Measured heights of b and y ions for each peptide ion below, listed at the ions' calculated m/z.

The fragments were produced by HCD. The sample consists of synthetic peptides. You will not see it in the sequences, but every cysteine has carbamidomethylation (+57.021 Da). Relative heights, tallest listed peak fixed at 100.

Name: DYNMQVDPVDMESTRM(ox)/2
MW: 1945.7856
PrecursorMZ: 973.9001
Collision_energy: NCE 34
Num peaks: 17
166.053 5 y1
279.098 48 b2
322.154 6 y2
393.140 100 b3
423.202 5 y3
510.234 17 y4
524.181 30 b4
639.277 9 y5
652.240 3 b5
751.308 6 b6
770.317 22 y6
885.344 17 y7
984.412 3 y8
1081.465 72 y9
1196.492 28 y10
1295.561 13 y11
1423.619 3 y12

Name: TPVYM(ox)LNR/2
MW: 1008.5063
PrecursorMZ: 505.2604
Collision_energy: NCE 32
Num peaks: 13
175.119 9 y1
199.108 30 b2
289.162 7 y2
298.176 17 b3
356.676 7 y5++
402.246 15 y3
406.210 2 y6++
454.737 74 y7++
461.239 2 b4
549.281 25 y4
712.345 100 y5
811.413 50 y6
908.466 10 y7

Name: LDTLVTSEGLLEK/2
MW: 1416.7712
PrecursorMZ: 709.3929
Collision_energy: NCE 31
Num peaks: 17
147.113 6 y1
229.118 18 b2
276.155 7 y2
330.166 42 b3
389.239 10 y3
443.250 11 b4
502.324 2 y4
542.318 5 b5
559.345 13 y5
643.366 2 b6
688.388 8 y6
775.420 26 y7
876.467 100 y8
975.536 68 y9
1088.620 15 y10
1189.667 12 y11
1304.694 6 y12

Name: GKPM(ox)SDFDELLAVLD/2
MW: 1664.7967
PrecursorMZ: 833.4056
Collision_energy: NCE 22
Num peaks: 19
186.124 16 b2
247.129 21 y2
346.197 10 y3
417.234 6 y4
430.212 2 b4
530.318 2 y5
568.750 7 b10++
625.292 22 b11++
632.271 2 b6
660.811 100 b12++
710.345 88 b13++
766.887 22 b14++
894.366 1 b8
1023.409 2 b9
1136.493 9 b10
1249.577 10 b11
1320.614 16 b12
1419.682 10 b13
1480.688 1 y13

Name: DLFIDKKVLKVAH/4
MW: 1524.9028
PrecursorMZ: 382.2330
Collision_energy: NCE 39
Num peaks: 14
156.077 100 y1
227.114 45 y2
229.118 9 b2
284.184 1 y5++
326.182 19 y3
376.187 2 b3
384.248 1 y10+++
397.766 4 y7++
454.277 14 y4
461.813 6 y8++
519.327 5 y9++
567.361 11 y5
666.430 8 y6
794.525 5 y7

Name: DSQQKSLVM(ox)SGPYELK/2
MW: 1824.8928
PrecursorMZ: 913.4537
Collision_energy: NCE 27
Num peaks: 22
147.113 25 y1
260.197 50 y2
331.125 25 b3
389.239 12 y3
459.183 50 b4
649.356 25 y5
674.310 25 b6
684.366 25 y12++
706.377 38 y6
748.395 12 y13++
783.859 12 b14++
787.394 38 b7
793.409 50 y7
855.940 75 y15++
886.463 38 b8
940.444 62 y8
1039.513 38 y9
1152.597 38 y10
1177.552 12 b11
1239.629 100 y11
1367.724 38 y12
1566.710 25 b14

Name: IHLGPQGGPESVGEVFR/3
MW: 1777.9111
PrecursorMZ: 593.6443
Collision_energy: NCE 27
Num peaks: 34
175.119 4 y1
251.150 9 b2
322.187 5 y2
323.687 3 b6++
352.198 5 b7++
353.698 2 y6++
364.234 6 b3
380.709 6 b8++
421.256 14 y3
429.235 4 b9++
493.756 8 b10++
510.261 35 y9++
518.309 1 b5
537.272 12 b11++
538.772 3 y10++
550.298 10 y4
567.283 2 y11++
586.807 2 b12++
607.320 100 y5
615.317 2 b13++
646.367 13 b6
679.839 3 y13++
703.389 9 b7
706.388 19 y6
708.349 2 y14++
760.410 36 b8
764.891 2 y15++
793.420 33 y7
922.463 7 y8
986.505 5 b10
1019.516 8 y9
1073.537 5 b11
1076.537 1 y10
1133.559 3 y11

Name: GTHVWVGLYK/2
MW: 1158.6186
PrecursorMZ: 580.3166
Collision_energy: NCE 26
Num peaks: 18
147.113 15 y1
159.076 2 b2
296.135 46 b3
310.176 18 y2
395.204 31 b4
423.260 2 y3
480.282 12 y4
501.282 100 y8++
551.806 7 y9++
579.350 13 y5
581.283 6 b5
680.352 7 b6
737.373 5 b7
765.429 55 y6
850.457 12 b8
864.498 33 y7
1001.557 4 y8
1013.520 7 b9

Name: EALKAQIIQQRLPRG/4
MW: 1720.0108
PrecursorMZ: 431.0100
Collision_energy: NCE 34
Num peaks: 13
201.087 2 b2
329.193 9 y3
363.722 9 y6++
427.751 65 y7++
442.277 7 y4
464.949 4 b12+++
469.956 16 y12+++
484.293 100 y8++
507.651 4 y13+++
540.835 48 y9++
604.865 22 y10++
640.383 60 y11++
704.431 8 y12++

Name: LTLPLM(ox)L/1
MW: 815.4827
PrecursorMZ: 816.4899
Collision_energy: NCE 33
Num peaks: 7
215.139 10 b2
279.137 56 y2
392.221 13 y3
425.276 26 b4
489.274 100 y4
538.360 5 b5
602.358 11 y5

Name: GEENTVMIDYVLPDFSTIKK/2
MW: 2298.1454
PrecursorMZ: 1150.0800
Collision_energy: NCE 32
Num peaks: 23
147.113 8 y1
187.071 11 b2
275.208 9 y2
316.114 9 b3
388.292 2 y3
430.157 6 b4
489.340 6 y4
531.205 25 b5
576.372 11 y5
630.273 19 b6
723.440 27 y6
761.313 11 b7
874.398 7 b8
935.520 100 y8
989.424 3 b9
1048.604 41 y9
1147.672 19 y10
1152.488 3 b10
1310.735 22 y11
1425.762 32 y12
1538.846 17 y13
1669.887 15 y14
1768.955 3 y15